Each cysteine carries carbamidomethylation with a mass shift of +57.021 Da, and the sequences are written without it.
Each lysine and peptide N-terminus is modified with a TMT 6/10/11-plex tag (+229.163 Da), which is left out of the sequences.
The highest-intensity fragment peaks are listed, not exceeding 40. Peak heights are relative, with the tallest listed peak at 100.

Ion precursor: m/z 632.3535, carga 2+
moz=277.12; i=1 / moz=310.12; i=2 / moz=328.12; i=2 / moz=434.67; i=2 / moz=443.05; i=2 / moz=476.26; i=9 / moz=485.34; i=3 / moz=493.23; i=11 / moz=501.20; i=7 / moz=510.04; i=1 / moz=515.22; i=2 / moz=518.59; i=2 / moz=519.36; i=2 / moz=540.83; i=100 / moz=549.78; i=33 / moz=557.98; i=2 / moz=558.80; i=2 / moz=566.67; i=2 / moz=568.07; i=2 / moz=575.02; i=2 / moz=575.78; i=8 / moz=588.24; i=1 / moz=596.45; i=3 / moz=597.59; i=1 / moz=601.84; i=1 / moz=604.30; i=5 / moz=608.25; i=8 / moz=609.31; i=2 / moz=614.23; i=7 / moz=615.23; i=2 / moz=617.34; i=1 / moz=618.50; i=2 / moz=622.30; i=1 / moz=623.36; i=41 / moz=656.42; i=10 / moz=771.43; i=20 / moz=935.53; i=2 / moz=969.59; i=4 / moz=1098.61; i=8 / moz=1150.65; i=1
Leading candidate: VLTIDPTEF
Estimated probability: 99%
Also possible: -
Molecular formula: C56[13C]4H95N10[15N]O18
Mass error: -2.9 ppm
Explained intensity: 32%
Cleavages seen: 4 of 8
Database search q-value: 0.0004
From protein: Coatomer subunit alpha (Copa, G3V6T1)
Position in protein: 592-600
Measured neutral mass: 1262.692 Da
Peptide ends: one end was not made by the enzyme
Peak labels: {"y4": 493.23, "y5": 608.25, "y5 isotope": 609.31, "parent-H2O^2": 623.36, "b4": 656.42, "b5": 771.43, "b7": 969.59, "b8": 1098.61}

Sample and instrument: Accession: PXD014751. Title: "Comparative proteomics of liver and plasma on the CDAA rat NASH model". Biological source: Rattus norvegicus. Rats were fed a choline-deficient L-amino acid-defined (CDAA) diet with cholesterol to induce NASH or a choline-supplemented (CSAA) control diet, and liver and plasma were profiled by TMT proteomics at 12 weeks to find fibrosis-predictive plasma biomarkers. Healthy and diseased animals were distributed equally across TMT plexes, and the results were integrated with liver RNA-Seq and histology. The sample: strain: Han Wistar (RjHan:WI); time: 12 weeks on diet; diet: CDAA and CSAA animals mixed in one TMT plex. The protease used was trypsin. Tandem mass spectra were obtained on Orbitrap Fusion Lumos by means of CID fragmentation. Fragment masses are of low resolution, good to about 0.5 m/z.